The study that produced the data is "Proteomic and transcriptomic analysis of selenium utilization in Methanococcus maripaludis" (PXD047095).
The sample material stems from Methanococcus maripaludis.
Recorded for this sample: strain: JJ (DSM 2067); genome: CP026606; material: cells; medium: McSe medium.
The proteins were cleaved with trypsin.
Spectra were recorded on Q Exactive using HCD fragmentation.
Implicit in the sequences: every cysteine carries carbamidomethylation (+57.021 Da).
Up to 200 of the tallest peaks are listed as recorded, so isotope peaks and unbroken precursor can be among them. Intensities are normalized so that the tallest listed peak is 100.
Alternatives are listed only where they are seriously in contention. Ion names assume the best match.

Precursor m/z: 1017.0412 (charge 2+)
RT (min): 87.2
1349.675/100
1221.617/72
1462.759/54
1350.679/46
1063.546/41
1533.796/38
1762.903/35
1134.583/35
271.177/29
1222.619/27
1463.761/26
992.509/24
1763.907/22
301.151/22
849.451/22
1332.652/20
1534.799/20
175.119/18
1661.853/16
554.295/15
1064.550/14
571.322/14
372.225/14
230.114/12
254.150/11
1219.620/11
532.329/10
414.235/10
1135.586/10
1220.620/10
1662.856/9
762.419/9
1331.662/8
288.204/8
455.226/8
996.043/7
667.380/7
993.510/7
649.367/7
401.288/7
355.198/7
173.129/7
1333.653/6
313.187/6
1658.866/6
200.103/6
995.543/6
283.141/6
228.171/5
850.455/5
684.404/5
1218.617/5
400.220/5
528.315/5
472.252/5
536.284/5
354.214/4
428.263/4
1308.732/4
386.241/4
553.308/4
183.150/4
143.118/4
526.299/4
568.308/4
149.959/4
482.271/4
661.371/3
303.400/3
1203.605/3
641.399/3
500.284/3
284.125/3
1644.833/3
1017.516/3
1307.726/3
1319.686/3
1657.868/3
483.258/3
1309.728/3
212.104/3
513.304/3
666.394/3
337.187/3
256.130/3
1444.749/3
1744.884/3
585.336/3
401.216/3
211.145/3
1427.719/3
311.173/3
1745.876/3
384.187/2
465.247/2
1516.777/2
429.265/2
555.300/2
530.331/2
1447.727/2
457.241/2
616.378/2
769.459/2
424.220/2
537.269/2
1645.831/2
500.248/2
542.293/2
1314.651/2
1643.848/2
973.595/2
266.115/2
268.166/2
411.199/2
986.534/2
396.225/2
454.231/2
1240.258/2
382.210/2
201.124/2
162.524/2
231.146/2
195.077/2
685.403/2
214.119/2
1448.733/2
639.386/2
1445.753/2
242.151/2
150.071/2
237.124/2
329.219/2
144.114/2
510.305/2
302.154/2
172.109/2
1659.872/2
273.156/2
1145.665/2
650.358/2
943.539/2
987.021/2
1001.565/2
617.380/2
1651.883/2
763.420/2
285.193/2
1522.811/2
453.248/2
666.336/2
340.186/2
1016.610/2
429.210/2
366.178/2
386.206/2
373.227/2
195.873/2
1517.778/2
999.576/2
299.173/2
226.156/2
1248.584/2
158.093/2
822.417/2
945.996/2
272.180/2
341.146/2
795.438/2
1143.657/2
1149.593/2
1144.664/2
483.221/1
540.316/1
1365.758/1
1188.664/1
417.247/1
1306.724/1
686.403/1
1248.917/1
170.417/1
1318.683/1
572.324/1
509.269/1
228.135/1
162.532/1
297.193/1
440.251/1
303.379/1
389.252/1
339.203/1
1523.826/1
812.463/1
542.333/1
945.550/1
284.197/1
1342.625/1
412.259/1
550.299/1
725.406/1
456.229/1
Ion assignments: none
Hits: no peptide assigned